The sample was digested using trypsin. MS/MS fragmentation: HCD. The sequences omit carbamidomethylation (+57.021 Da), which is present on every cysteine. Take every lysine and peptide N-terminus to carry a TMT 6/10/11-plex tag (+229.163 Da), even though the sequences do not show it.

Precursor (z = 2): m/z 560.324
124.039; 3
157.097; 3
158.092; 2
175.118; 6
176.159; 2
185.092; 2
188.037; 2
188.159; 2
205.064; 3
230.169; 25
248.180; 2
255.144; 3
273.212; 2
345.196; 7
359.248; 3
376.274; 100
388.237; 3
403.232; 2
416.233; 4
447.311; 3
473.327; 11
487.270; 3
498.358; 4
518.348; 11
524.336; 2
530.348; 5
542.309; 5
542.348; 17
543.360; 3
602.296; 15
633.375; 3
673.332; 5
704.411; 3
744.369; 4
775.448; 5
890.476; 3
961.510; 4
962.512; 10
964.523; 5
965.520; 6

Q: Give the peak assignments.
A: y1 at 376.27; y2 at 447.31; y3 at 518.35; y4 at 633.38; y5 at 704.41; y6 at 775.45; b1 at 345.20; b2 at 416.23; b3 at 487.27; b4 at 602.30; b5 at 673.33; b6 at 744.37; y1-NH3 at 359.25; a2 at 388.24; cleaved tag at 230.17

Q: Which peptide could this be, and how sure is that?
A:
1) DAADAAK (prob. 99%)

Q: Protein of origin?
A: Uncharacterized protein (CHLRE_16g654800v5, A0A2K3CT47), residues 2624 to 2630; it is shared, with other genes numbering 1.

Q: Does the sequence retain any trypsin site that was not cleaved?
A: No missed cleavages.

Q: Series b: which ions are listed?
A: b1, b2, b3, b4, b5 and b6.